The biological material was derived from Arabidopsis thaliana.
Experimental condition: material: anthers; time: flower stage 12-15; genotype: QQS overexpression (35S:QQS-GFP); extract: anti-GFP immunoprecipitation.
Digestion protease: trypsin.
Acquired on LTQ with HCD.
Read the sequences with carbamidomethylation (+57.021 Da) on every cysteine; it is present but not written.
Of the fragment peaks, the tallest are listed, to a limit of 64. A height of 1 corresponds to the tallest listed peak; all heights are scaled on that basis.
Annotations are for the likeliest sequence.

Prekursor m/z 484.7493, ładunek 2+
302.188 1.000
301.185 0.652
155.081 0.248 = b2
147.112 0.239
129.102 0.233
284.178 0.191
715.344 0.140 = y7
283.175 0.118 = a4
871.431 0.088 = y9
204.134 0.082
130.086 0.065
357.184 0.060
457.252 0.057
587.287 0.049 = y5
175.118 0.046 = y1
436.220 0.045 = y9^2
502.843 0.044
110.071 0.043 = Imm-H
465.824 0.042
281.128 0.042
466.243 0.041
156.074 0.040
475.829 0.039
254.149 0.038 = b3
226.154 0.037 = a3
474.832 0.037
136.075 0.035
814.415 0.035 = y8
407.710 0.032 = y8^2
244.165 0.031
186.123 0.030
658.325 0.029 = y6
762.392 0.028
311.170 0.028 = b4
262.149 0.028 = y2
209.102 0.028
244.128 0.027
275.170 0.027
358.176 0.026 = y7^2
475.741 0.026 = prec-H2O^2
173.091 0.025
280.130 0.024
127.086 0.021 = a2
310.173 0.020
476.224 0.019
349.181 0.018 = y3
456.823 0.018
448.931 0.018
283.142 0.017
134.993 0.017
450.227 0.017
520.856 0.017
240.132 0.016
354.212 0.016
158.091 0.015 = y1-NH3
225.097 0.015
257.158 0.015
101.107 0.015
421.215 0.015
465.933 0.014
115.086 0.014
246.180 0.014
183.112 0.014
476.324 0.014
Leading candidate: PGVGATHSSR
Posterior probability: 0.99
Other candidates: -
Theoretical neutral mass: 967.4835 Da
Intensity explained: 25%
Cleavages seen: 8 of 9
Precursor neutral mass: 967.484 Da
Order not fixed by the main ion series: T6-H7